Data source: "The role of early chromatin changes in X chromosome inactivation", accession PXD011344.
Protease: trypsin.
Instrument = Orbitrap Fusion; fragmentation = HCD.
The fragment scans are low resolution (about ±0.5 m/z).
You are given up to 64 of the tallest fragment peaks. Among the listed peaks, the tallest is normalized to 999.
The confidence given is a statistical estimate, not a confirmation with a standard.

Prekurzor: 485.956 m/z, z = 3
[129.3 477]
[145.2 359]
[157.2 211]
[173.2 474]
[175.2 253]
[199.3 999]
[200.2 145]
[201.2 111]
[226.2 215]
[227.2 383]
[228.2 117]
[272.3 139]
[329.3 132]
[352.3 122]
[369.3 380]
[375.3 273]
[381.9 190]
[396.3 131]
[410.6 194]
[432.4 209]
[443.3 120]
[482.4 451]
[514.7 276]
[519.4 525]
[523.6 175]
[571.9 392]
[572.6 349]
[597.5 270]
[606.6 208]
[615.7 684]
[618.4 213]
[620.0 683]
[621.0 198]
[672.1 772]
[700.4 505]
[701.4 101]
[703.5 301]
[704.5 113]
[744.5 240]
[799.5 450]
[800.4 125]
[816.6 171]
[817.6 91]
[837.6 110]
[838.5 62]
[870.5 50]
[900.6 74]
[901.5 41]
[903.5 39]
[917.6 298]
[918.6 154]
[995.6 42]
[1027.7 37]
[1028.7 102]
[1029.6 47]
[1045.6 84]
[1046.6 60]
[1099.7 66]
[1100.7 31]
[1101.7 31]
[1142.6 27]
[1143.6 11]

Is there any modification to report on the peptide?
No, none.

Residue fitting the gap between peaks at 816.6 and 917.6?
The gap equals 101.0 and corresponds to threonine (T), which has a residue mass of 101.0.

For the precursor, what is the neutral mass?
Taking the proton mass 1.00728 off the m/z and then multiplying by 3 gives 1454.846 Da.

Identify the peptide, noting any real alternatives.
LISPQTLSIKNNK
Assignment confidence: very high

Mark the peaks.
375.3: y3; 703.5: y6; 352.3: y6++; 816.6: y7; 917.6: y8; 1045.6: y9; 523.6: y9++; 1142.6: y10; 571.9: y10++; 381.9: y10+++; 615.7: y11++; 410.6: y11+++; 672.1: y12++; 227.2: b2; 129.3: y1-H2O; 900.6: y8-NH3; 1027.7: y9-H2O; 1028.7: y9-NH3; 606.6: y11-H2O++; 199.3: a2; 704.5: y6 13C; 817.6: y7 13C; 901.5: y8-NH3 13C; 918.6: y8 13C; 1029.6: y9-NH3 13C; 1046.6: y9 13C; 1143.6: y10 13C

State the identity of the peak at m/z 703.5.
The annotation at m/z 703.5 is y6, which stands for the last 6 residues (SIKNNK), charge 1+.

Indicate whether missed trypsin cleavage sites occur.
It contains 1, located after K10.

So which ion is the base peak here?
At m/z 199.3: a2, corresponding to the first 2 residues (LI), charge 1+, minus CO.

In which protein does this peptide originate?
Probable helicase senataxin (Setx, A2AKX3), residues 1316 to 1328.